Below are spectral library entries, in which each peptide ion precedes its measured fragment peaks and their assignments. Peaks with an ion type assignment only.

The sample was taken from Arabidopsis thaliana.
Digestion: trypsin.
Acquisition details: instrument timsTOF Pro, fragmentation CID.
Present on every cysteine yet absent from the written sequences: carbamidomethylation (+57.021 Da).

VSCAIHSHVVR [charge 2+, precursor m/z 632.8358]
319.11	58	internal SCA
347.14	141	b3
390.18	141	a4
418.18	190	b4
496.25	203	b9++
513.26	98	b5-H2O
539.79	117	y9++
583.31	854	y10++
597.35	500	y5
650.32	51	b6-H2O
668.32	137	b6
717.38	105	y6-NH3
734.41	999	y6
755.37	81	b7
874.40	107	b8-H2O
918.53	194	y8
991.49	111	b9
1165.59	47	y10
Assignment confidence: firm, 99%